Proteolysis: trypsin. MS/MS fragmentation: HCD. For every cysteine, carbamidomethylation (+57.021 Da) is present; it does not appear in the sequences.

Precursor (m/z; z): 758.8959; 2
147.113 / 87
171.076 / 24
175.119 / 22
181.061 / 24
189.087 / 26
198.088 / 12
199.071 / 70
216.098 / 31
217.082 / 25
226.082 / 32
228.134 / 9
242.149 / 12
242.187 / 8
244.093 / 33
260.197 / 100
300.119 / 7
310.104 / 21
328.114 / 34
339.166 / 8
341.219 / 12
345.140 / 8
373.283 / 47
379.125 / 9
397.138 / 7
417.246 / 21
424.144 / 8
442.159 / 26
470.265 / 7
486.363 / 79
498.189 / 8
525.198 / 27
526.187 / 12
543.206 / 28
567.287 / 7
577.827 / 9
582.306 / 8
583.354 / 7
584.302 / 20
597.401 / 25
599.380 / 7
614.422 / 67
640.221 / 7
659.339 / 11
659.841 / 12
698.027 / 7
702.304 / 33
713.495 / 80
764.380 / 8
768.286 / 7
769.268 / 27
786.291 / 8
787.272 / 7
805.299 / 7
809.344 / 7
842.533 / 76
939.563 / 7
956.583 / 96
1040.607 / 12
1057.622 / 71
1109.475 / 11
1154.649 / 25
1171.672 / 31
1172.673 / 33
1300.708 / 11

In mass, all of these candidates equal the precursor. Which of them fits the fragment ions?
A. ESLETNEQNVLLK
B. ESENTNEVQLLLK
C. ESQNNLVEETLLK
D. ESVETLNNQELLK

Best fit: B
Matched b and y ions: 5 for A, 12 for B, 7 for C and 5 for D.

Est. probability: 0.99
Annotated peaks: 147.113 y1 | 260.197 y2 | 373.283 y3 | 486.363 y4 | 614.422 y5 | 713.495 y6 | 842.533 y7 | 956.583 y8 | 1057.622 y9 | 1171.672 y10 | 1300.708 y11 | 217.082 b2 | 242.187 y2-H2O | 597.401 y5-NH3 | 939.563 y8-NH3 | 1040.607 y9-NH3 | 1154.649 y10-NH3 | 577.827 y10-NH3(2+) | 199.071 b2-H2O | 328.114 b3-H2O | 442.159 b4-H2O | 543.206 b5-H2O | 786.291 b7-H2O | 787.272 b7-NH3 | 189.087 a2 | 198.088 int NT-H2O | 216.098 int NT | 226.082 int EN-H2O | 228.134 int VQ | 242.149 int QL | 244.093 int EN | 341.219 int VQL | 345.140 int ENT | 1172.673 y10 isotope